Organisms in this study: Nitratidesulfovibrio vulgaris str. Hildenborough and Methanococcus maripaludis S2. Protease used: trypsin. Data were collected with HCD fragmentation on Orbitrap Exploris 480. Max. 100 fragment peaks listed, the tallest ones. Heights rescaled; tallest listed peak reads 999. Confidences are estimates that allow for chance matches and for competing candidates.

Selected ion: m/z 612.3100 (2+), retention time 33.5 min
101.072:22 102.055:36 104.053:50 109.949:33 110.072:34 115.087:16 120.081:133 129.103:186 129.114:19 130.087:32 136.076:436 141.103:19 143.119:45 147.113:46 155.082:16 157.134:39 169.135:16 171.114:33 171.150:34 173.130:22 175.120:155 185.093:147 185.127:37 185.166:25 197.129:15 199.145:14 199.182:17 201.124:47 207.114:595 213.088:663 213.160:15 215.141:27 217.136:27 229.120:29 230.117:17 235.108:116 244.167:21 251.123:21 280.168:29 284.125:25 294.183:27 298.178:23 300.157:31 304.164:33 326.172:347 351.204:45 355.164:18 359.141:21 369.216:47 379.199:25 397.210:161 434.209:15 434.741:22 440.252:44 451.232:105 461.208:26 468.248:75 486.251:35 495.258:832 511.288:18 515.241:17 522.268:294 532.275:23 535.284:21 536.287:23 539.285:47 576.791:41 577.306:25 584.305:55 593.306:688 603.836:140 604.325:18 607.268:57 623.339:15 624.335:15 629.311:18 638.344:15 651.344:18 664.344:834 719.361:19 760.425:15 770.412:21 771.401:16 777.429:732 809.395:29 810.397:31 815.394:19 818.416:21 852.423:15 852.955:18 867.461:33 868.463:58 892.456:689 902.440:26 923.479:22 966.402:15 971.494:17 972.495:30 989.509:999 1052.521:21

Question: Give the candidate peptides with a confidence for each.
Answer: AYPDLAAAFER [very strong, 99%]

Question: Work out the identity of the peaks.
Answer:
ion	m/z
y1	175.120
y2	304.164
y3	451.232
y4	522.268
y5	593.306
y6	664.344
y7	777.429
y8	892.456
y9	989.509
y9^2	495.258
y10^2	576.791
b2	235.108
y3-NH3	434.209
y9-H2O	971.494
y9-H2O^2	486.251
b9-H2O	902.440
a2	207.114
LA-CO internal	157.134
PD-CO internal	185.093
LA internal	185.127
DL-CO internal	201.124
PD internal	213.088
DL internal	229.120
DLA internal	300.157
PDL internal	326.172
PDLA internal	397.210
PDLAA internal	468.248
PDLAAA internal	539.285
imm(E)	102.055
imm(F)	120.081
imm(R)	129.114
imm(Y)	136.076

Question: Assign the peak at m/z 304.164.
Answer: m/z 304.164 is assigned as y2, that is, the last 2 residues (ER), charge 1+.

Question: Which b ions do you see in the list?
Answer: b2.

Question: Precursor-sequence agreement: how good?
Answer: Taking 612.3064 as the calculated m/z, the error equals +5.9 ppm.